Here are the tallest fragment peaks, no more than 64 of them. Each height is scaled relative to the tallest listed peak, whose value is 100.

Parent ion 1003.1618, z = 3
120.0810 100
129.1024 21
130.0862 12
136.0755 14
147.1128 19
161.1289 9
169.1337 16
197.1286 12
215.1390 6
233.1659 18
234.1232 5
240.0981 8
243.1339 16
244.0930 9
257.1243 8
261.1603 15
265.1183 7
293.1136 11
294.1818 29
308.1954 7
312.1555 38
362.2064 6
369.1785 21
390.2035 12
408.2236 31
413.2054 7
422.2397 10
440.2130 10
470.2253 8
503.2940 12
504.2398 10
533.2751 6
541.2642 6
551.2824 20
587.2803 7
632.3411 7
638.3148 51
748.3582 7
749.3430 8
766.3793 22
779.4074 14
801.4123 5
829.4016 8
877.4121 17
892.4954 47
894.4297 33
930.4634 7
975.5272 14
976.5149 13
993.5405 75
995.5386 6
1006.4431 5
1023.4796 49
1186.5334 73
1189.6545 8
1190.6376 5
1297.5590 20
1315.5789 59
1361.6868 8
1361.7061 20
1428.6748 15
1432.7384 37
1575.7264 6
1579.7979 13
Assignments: 147.11 [y(1)], 294.18 [y(2)], 408.22 [y(3)], 551.28 [y(4)], 638.31 [y(5)], 766.38 [y(6)], 894.43 [y(7)], 1023.48 [y(8)], 1186.53 [y(9)], 1315.58 [y(10)], 1428.67 [y(11)], 1575.73 [y(12)], 503.29 [b(4)], 632.34 [b(5)], 779.41 [b(6)], 390.20 [b(6)^2+], 892.50 [b(7)], 993.54 [b(8)], 1189.65 [b(10)], 1361.71 [b(12)], 1432.74 [b(13)], 1579.80 [b(14)], 129.10 [y(1)-18], 130.09 [y(1)-17], 533.28 [y(4)-18], 748.36 [y(6)-18], 749.34 [y(6)-17], 877.41 [y(7)-17], 1006.44 [y(8)-17], 1297.56 [y(10)-18], 975.53 [b(8)-18], 976.51 [b(8)-17], 169.13 [internal PV-28], 197.13 [internal PV], 215.14 [internal IT], 233.17 [internal FI-28], 243.13 [internal IE], 244.09 [internal DGA], 257.12 [internal QQ], 261.16 [internal FI], 265.12 [internal EY-28], 293.11 [internal EY], 312.16 [internal PVD], 362.21 [internal FIT], 369.18 [internal PVDG], 413.21 [internal TPVD], 440.21 [internal PVDGA], 587.28 [internal PVDGAF], 120.08 [immonium F], 136.08 [immonium Y]
Best hit: KFNIEFITPVDGAFLEYEQQSE[+14.0157]NFK
How sure: 90%
Mods: methylation on E22
Mass error: -0.5 ppm
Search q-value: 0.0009
Neutral mass: 3006.464 Da

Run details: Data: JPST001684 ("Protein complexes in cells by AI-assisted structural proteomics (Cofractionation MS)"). The material is from Bacillus subtilis subsp. subtilis str. 168. Recorded for this sample: strain: 168. Enzyme: trypsin. Data were collected on Q Exactive.